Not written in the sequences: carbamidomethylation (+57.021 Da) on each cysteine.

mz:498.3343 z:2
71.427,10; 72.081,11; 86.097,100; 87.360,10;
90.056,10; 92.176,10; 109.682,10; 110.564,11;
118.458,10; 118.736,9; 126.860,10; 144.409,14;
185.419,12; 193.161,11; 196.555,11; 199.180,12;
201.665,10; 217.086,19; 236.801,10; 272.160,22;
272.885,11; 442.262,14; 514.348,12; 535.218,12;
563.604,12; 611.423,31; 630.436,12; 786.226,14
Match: TGLILLPLR (90%)
Mods: none | Calculated mass: 994.6539 Da | Error: +0.1 ppm | Intensity explained: 35% | Cleavages seen: 2 of 8 | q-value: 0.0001 | Species: Sparus aurata | Measured neutral mass: 994.654 Da | Order not fixed by the main ion series: T1-L3, P7-R9
Identified fragments:
71.427,10 [none]; 72.081,11 [none]; 86.097,100 [immonium L/I]; 87.360,10 [none];
90.056,10 [none]; 92.176,10 [none]; 109.682,10 [none]; 110.564,11 [none];
118.458,10 [none]; 118.736,9 [none]; 126.860,10 [none]; 144.409,14 [none];
185.419,12 [none]; 193.161,11 [none]; 196.555,11 [none]; 199.180,12 [none];
201.665,10 [none]; 217.086,19 [none]; 236.801,10 [none]; 272.160,22 [b3];
272.885,11 [none]; 442.262,14 [none]; 514.348,12 [none]; 535.218,12 [none];
563.604,12 [none]; 611.423,31 [b6]; 630.436,12 [none]; 786.226,14 [none]

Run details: Biological source: Sparus aurata. Protein cleavage by trypsin. The peptides were measured on Q Exactive.